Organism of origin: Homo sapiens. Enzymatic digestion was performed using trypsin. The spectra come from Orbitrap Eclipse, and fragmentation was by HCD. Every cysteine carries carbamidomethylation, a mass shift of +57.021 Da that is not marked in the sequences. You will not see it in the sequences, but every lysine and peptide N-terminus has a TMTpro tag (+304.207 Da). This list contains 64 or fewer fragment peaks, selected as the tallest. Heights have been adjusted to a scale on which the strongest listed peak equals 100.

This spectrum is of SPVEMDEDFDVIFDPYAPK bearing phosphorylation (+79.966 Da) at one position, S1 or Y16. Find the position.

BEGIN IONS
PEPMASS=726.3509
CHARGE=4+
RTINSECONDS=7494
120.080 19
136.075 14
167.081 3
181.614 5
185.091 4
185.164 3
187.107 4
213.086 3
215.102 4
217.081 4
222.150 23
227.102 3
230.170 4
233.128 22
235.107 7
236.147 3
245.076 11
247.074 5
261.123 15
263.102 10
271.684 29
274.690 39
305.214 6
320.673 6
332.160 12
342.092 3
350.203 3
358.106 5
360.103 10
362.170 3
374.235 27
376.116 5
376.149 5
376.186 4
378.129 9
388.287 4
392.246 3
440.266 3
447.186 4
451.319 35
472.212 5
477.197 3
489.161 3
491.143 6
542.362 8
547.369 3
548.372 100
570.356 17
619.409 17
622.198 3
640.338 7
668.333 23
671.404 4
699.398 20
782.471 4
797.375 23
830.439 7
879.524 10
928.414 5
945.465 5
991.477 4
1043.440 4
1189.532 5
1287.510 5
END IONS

S1 bears the modification, and the peptide is S(ph)PVEMDEDFDVIFDPYAPK. Looking at b3 at 668.333, b4 at 797.375 and y5 at 879.524, the match is with S1, not with Y16.

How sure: 99%
Annotated peaks: y1 (451.319); y2 (548.372); y2++ (274.690); y3 (619.409); y4 (782.471); y5 (879.524); y5++ (440.266); b1 (472.212); b3 (668.333); b4 (797.375); b5 (928.414); b6 (1043.440); b8 (1287.510); b3-H3PO4 (570.356); b4-H3PO4 (699.398); b5-H3PO4 (830.439); b6-H3PO4 (945.465); b8-H3PO4 (1189.532); a3 (640.338); internal DP-CO (185.091); internal DV-CO (187.107); internal DP (213.086); internal DV (215.102); internal DE-CO (217.081); internal PY-CO (233.128); internal YA (235.107); internal DE (245.076); internal MD (247.074); internal PY (261.123); internal DF (263.102); internal PYA (332.160); internal DED-H2O (342.092); internal EMD-H2O (358.106); internal DED (360.103); internal FDV (362.170); internal EMD (376.116); internal DPY (376.149); internal IFD (376.186); internal DFD (378.129); internal DPYA (447.186); internal DFDV (477.197); internal MDED (491.143); imm(F) (120.080); imm(Y) (136.075); cleaved tag (305.214)